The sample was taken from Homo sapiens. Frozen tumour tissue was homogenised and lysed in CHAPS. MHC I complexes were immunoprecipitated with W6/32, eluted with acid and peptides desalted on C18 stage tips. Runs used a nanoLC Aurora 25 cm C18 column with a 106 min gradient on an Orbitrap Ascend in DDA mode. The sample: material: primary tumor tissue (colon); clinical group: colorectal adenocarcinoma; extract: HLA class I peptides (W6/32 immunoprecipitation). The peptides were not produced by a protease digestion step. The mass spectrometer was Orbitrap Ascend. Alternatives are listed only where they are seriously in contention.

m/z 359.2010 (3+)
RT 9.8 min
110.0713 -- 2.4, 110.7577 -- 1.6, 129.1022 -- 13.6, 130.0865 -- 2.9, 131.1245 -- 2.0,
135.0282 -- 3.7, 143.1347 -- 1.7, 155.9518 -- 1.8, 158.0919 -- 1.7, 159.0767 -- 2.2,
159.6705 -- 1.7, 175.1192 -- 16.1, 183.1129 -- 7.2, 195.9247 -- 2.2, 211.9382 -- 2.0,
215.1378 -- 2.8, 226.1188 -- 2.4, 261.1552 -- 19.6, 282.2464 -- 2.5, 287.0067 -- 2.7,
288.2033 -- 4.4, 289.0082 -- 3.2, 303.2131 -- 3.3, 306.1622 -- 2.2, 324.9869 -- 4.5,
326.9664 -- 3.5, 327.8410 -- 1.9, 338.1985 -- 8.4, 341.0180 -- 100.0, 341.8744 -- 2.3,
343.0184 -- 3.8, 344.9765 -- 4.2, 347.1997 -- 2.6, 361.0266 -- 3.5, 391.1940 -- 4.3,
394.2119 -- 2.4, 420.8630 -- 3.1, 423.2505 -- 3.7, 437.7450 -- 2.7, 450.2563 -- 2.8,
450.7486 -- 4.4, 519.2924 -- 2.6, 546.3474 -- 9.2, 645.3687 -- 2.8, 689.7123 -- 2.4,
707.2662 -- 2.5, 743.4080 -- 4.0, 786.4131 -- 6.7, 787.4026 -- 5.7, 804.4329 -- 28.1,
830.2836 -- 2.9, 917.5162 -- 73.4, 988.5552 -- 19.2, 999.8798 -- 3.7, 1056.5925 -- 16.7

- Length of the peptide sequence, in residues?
  Length: 9 residues.

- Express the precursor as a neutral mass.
  1074.581 Da. Working: subtract the proton mass 1.00728 from the m/z, then multiply by 3.

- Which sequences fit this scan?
  SAIEESRKR (prob. 99%)

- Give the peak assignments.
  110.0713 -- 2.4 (?), 110.7577 -- 1.6 (?), 129.1022 -- 13.6 (?), 130.0865 -- 2.9 (?), 131.1245 -- 2.0 (?),
135.0282 -- 3.7 (?), 143.1347 -- 1.7 (?), 155.9518 -- 1.8 (?), 158.0919 -- 1.7 (y1-NH3), 159.0767 -- 2.2 (b2),
159.6705 -- 1.7 (?), 175.1192 -- 16.1 (y1), 183.1129 -- 7.2 (?), 195.9247 -- 2.2 (?), 211.9382 -- 2.0 (?),
215.1378 -- 2.8 (?), 226.1188 -- 2.4 (?), 261.1552 -- 19.6 (?), 282.2464 -- 2.5 (?), 287.0067 -- 2.7 (?),
288.2033 -- 4.4 (?), 289.0082 -- 3.2 (?), 303.2131 -- 3.3 (y2), 306.1622 -- 2.2 (?), 324.9869 -- 4.5 (?),
326.9664 -- 3.5 (?), 327.8410 -- 1.9 (?), 338.1985 -- 8.4 (y5 2+), 341.0180 -- 100.0 (?), 341.8744 -- 2.3 (?),
343.0184 -- 3.8 (?), 344.9765 -- 4.2 (?), 347.1997 -- 2.6 (?), 361.0266 -- 3.5 (?), 391.1940 -- 4.3 (?),
394.2119 -- 2.4 (?), 420.8630 -- 3.1 (?), 423.2505 -- 3.7 (?), 437.7450 -- 2.7 (?), 450.2563 -- 2.8 (y7-H2O 2+),
450.7486 -- 4.4 (y7-NH3 2+), 519.2924 -- 2.6 (?), 546.3474 -- 9.2 (y4), 645.3687 -- 2.8 (?), 689.7123 -- 2.4 (?),
707.2662 -- 2.5 (?), 743.4080 -- 4.0 (?), 786.4131 -- 6.7 (?), 787.4026 -- 5.7 (y6-NH3), 804.4329 -- 28.1 (y6),
830.2836 -- 2.9 (?), 917.5162 -- 73.4 (y7), 988.5552 -- 19.2 (y8), 999.8798 -- 3.7 (?), 1056.5925 -- 16.7 (?)

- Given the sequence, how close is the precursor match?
  From the calculated m/z, 359.2000, an error of +2.8 ppm follows.

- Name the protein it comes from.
  Nuclear pore complex protein Nup93 (NUP93, Q8N1F7), residues 112 to 120.

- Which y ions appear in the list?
  y1, y2, y4, y5, y6, y7 and y8.